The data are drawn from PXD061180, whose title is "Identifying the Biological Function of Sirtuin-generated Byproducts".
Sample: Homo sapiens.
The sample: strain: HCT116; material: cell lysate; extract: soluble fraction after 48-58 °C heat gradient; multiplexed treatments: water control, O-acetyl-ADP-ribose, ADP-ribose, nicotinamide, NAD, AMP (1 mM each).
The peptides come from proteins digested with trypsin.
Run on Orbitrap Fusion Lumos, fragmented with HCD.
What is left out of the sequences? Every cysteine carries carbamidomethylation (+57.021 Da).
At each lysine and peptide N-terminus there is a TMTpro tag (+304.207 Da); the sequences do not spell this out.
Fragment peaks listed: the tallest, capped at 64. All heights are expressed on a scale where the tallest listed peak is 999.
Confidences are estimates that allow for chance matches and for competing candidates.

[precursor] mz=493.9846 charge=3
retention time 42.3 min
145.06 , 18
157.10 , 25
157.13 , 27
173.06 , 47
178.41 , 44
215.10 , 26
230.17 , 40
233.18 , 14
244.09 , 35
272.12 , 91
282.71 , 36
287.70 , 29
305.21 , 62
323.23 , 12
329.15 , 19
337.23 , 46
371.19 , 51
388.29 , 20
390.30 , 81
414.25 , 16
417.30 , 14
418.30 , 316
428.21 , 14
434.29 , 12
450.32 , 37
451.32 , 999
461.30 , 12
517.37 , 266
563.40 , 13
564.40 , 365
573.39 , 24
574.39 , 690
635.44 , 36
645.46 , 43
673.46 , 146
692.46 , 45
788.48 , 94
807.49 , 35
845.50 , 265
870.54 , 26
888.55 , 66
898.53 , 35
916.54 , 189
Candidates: {"IVGVDGAIK": "99%"}
Chemical formula: C55[13C]14H120N12[15N]4O18
Calculated monoisotopic mass: 1478.9318 Da
Mass error: +0.1 ppm
Matched intensity: 91%
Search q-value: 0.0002
Source protein: E3 ubiquitin-protein ligase HECTD1 (HECTD1, Q9ULT8)
Residues: 92-100
Observed mass: 1478.932 Da
Peak annotations: 451.32 y1; 564.40 y2; 282.71 y2^2; 635.44 y3; 692.46 y4; 807.49 y5; 418.30 b1; 517.37 b2; 574.39 b3; 673.46 b4; 788.48 b5; 845.50 b6; 916.54 b7; 434.29 y1-17; 888.55 y6-18; 898.53 b7-18; 390.30 a1; 645.46 a4; 145.06 internal DG-28; 157.10 internal VG; 173.06 internal DG; 215.10 internal VD; 244.09 internal DGA; 272.12 internal GVD; 329.15 internal GVDG; 371.19 internal VGVD; 305.21 tag ion